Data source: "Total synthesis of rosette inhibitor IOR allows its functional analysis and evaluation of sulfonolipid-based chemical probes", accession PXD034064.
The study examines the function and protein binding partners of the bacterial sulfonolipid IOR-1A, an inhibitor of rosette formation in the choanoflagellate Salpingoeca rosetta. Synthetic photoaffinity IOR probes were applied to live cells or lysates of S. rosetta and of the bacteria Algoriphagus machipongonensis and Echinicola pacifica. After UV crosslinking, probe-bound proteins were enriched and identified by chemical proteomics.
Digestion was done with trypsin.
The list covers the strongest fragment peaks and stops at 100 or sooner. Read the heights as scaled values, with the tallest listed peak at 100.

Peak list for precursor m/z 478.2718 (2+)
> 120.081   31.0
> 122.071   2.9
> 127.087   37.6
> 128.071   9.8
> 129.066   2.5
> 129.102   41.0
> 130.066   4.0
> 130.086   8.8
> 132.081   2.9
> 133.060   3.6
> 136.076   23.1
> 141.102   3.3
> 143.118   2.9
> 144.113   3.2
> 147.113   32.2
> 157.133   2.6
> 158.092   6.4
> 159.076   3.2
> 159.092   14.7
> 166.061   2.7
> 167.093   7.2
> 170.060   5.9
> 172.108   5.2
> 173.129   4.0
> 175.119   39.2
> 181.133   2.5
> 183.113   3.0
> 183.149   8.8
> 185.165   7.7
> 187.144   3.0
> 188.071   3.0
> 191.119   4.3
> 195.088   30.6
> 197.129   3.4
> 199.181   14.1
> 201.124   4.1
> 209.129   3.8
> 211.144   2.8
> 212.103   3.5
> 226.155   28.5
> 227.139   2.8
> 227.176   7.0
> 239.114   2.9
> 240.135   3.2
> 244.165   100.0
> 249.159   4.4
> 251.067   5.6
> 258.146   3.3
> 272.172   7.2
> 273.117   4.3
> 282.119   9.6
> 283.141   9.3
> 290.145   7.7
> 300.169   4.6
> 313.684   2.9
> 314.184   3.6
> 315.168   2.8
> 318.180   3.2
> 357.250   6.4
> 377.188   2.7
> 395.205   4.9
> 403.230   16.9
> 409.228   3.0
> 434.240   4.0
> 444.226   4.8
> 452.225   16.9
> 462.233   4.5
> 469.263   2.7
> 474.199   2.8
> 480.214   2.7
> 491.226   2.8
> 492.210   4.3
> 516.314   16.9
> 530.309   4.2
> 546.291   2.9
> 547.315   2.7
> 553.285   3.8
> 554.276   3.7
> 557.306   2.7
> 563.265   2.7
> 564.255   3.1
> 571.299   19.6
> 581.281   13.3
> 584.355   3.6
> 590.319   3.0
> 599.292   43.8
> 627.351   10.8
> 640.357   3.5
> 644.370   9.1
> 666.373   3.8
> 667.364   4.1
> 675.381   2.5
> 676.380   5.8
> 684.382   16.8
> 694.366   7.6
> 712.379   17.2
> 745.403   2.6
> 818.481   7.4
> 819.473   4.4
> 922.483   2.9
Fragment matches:
- y1, 147.113
- y2, 244.165
- y3, 357.250
- y8, 818.481
- b2, 195.088
- b3, 282.119
- b4, 395.205
- b5, 452.225
- b6, 599.292
- b7, 712.379
- y1-18, 129.102
- y1-17, 130.086
- y2-18, 226.155
- y2-17, 227.139
- b4-18, 377.188
- b6-18, 581.281
- b7-18, 694.366
- a2, 167.093
- a6, 571.299
- a7, 684.382
- p-18^2, 469.263
- internal GSL-18, 240.135
- internal GSL, 258.146
- internal GSLG, 315.168
- internal LGF, 318.180
- imm(F), 120.081
Proposed peptide: HGSLGFLPK 99%
Calculated monoisotopic mass: 954.5287 Da
Precursor error: +0.4 ppm
Bonds covered: 8 of 8
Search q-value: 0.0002